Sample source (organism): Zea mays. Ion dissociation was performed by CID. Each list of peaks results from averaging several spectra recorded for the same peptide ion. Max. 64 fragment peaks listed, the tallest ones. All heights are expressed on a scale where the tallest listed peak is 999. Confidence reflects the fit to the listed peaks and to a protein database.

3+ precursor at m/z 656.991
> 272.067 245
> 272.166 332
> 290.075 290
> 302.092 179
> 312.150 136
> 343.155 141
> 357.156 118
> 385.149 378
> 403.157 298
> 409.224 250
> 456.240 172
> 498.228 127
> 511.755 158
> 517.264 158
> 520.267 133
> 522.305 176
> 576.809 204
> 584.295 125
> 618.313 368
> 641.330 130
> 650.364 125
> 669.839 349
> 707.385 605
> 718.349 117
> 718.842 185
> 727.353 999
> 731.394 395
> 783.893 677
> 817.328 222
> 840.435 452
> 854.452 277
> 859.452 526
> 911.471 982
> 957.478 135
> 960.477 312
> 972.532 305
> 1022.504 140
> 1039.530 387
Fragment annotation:
272.166	y(2)
409.224	y(3)
522.305	y(4)
650.364	y(5)
707.385	y(6)
854.452	y(7)
911.471	y(8)
456.240	y(8)^2
1039.530	y(9)
520.267	y(9)^2
576.809	y(10)^2
641.330	y(11)^2
669.839	y(12)^2
727.353	y(13)^2
783.893	y(14)^2
840.435	y(15)^2
290.075	b(2)
403.157	b(3)
817.328	b(7)
1022.504	y(9)-NH3
511.755	y(9)-NH3^2
718.349	y(13)-H2O^2
718.842	y(13)-NH3^2
272.067	b(2)-H2O
385.149	b(3)-H2O
498.228	b(4)-H2O
302.092	DGE internal
Likeliest peptide: EC(cam)LIDGELQGFGQLHPR
ID confidence: 0.99
Mods: carbamidomethylation on C2 | Formula: C85H133N25O27S | Explained intensity: 76% | Bond coverage: 14 of 16 | Residues whose order the peaks leave open: E1-C2, P16-R17